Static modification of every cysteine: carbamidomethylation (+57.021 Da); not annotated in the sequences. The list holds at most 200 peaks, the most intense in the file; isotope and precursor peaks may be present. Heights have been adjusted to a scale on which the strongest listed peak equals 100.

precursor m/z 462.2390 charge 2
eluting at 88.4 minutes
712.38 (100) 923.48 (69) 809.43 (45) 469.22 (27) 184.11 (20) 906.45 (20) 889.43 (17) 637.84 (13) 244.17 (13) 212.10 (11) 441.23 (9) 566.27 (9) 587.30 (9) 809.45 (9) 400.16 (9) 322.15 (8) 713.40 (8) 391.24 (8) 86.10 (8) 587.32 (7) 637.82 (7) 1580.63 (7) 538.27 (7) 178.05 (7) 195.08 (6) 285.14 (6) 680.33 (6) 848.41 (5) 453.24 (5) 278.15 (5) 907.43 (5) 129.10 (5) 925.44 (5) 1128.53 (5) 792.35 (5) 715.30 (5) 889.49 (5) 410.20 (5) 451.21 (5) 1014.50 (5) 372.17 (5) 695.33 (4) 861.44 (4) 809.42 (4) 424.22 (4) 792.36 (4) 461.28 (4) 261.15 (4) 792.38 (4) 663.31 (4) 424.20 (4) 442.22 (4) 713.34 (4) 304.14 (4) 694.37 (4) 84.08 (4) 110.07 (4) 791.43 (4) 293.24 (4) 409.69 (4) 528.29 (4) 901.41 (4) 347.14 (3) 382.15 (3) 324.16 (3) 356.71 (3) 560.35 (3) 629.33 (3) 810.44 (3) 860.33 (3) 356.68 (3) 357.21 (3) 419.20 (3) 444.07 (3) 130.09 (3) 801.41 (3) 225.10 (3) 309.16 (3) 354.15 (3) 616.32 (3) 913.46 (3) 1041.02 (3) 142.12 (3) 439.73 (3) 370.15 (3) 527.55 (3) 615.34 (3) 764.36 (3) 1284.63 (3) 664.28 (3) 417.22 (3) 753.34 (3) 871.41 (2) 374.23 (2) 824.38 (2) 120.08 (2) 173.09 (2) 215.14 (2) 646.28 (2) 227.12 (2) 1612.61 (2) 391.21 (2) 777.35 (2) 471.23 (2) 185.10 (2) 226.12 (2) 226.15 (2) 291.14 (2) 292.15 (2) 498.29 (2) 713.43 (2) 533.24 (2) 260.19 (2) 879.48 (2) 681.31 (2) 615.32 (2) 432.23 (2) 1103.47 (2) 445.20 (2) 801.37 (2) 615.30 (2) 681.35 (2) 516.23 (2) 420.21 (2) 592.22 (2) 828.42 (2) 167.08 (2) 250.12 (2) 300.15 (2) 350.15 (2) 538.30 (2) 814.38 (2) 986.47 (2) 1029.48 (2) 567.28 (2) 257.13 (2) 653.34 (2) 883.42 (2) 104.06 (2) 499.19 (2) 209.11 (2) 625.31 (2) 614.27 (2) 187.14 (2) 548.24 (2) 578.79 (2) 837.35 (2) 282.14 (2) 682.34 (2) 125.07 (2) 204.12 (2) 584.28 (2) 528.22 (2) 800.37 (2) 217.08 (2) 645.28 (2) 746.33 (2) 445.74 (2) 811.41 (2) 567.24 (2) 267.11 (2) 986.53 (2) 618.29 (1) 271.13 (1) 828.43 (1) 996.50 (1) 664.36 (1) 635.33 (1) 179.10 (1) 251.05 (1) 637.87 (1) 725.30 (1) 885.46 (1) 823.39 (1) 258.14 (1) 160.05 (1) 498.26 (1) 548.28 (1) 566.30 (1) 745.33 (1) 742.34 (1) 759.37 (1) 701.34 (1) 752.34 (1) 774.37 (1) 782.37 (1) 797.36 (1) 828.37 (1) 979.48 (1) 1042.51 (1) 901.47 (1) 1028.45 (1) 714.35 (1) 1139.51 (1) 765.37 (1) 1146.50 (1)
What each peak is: y(2) at 244.17, y(3) at 391.24, y(4) at 528.29, y(5) at 615.32, y(6) at 712.38, y(7) at 809.43, b(2) at 212.10, b(3) at 309.16, b(5) at 533.24, b(6) at 680.33, y(1)-H2O at 129.10, y(1)-NH3 at 130.09, y(6)-H2O at 694.37, y(7)-H2O at 791.43, b(2)-NH3 at 195.08, b(3)-H2O at 291.14, b(7)-H2O at 759.37, a(2) at 184.11, precursor-H2O 2+ at 453.24, precursor at 923.48, internal PPS at 282.14, internal SHF at 372.17, internal PSHF at 469.22, internal PPSHF at 566.27, immonium K-NH3 at 84.08, immonium H at 110.07, immonium F at 120.08, internal PPSHF isotope at 567.28, y(7) isotope at 810.44
Call: NPPSHFPK (0.99)
PTMs: none | Formula: C43H62N12O11 | Backbone bonds with an ion: 6 of 7 | Observed mass: 922.463 Da | Order taken from the database: P7-K8

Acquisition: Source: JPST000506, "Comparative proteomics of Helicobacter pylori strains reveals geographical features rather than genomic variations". Recorded for this sample: organism: Helicobacter pylori. Protease for the digest: trypsin.